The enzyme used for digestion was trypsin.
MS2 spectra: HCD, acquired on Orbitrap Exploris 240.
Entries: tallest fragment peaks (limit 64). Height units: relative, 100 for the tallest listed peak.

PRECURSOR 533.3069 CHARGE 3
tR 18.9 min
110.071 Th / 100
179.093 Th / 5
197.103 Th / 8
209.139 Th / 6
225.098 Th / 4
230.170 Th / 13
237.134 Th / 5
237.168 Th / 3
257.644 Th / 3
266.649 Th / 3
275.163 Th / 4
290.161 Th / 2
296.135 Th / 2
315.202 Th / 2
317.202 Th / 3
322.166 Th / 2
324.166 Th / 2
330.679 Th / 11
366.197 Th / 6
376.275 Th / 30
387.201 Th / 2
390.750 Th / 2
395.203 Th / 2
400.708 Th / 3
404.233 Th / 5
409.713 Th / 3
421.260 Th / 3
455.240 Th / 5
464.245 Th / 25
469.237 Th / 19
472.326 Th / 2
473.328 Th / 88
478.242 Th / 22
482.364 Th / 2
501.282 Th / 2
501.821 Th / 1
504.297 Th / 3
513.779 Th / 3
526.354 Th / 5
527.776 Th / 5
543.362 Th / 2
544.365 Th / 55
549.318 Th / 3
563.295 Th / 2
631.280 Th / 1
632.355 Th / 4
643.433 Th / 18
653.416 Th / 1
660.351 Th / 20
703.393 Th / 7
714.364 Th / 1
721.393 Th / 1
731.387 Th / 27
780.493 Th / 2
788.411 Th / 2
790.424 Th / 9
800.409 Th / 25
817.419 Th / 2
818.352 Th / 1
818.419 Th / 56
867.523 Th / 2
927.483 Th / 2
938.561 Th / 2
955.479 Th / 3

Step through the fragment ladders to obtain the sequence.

The 3+ precursor at m/z 533.3069 corresponds to a neutral mass of 1596.899 Da.

y ladder, starting at 19.018 for water plus a proton, read from the C-terminus:
y1 376.275: +357.257 = K(+229.16)
y2 473.328: +97.053 = P
y3 544.365: +71.037 = A
y4 643.433: +99.068 = V
y5 780.493: +137.060 = H
y6 867.523: +87.030 = S
y7 938.561: +71.038 = A
MH+ - last y ion: 659.35 = an unread stretch

Start at 1.007 (a proton) and follow the b series from the N-terminus:
b1 317.202: +316.195 = S with the terminal +229.16
b2 404.233: +87.031 = S
b4 660.351: +256.118 = tentatively Q + Q
b5 731.387: +71.036 = A
b6 818.419: +87.032 = S
b7 955.479: +137.060 = H

Partial sequence: [+229.1629]-SS[256.118]ASHVAPK[+229.1629].

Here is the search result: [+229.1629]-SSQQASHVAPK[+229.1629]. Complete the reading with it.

- QQ: calculated 256.117, observed 256.118
Total: 1596.899 Da calculated, 1596.899 Da from the precursor.

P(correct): 99%
Assigned peaks: immonium H = 110.071, internal SH-CO = 197.103, internal HV-CO = 209.139, internal SH = 225.098, intact tag = 230.170, internal HV = 237.134, y2 2+ = 237.168, internal ASH = 296.135, b1 = 317.202, internal SHV = 324.166, y1 = 376.275, y5 2+ = 390.750, internal ASHV = 395.203, b2 = 404.233, b7-H2O 2+ = 469.237, y2 = 473.328, b7 2+ = 478.242, a3 = 504.297, y3-H2O = 526.354, b8 2+ = 527.776, y3 = 544.365, b9 2+ = 563.295, y10-H2O 2+ = 632.355, y4 = 643.433, b4 = 660.351, a5 = 703.393, b5-NH3 = 714.364, b5 = 731.387, y5 = 780.493, a6 = 790.424, b6-H2O = 800.409, b6 = 818.419, y6 = 867.523, a7 = 927.483, y7 = 938.561, b7 = 955.479